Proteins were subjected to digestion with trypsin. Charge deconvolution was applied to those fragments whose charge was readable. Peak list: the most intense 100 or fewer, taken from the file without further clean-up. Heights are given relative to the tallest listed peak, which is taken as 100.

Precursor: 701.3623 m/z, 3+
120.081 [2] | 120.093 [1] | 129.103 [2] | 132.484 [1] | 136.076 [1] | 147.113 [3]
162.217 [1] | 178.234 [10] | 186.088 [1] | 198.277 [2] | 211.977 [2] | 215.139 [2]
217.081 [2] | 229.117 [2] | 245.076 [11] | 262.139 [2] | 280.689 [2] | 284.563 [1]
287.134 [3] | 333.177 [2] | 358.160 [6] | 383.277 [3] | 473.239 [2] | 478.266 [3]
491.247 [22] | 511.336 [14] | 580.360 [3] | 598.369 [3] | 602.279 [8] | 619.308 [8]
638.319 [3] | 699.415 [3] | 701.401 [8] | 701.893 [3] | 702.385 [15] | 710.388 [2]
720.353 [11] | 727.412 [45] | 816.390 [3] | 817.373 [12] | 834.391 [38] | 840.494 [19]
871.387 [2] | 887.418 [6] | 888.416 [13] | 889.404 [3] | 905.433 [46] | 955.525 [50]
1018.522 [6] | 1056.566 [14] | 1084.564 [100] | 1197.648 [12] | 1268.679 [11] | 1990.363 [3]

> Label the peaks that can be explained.
147.113: y1, 262.139: y2, 333.177: y3, 491.247: y5, 619.308: y6, 720.353: y7, 834.391: y8, 905.433: y9, 1018.522: y10, 383.277: b3, 511.336: b4, 598.369: b5, 727.412: b6, 840.494: b7, 955.525: b8, 478.266: b8^2+, 1084.564: b9, 1197.648: b10, 1268.679: b11, 129.103: y1-H2O, 473.239: y5-H2O, 602.279: y6-NH3, 816.390: y8-H2O, 817.373: y8-NH3, 887.418: y9-H2O, 888.416: y9-NH3, 580.360: b5-H2O, 710.388: b6-NH3, 699.415: a6, 1056.566: a9, 186.088: internal AN, 217.081: internal SE, 229.117: internal LD, 245.076: internal DE, 287.134: internal ANT, 358.160: internal ELD

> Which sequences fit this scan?
RLLQSELDELANTQGTADK
Probability correct: 0.99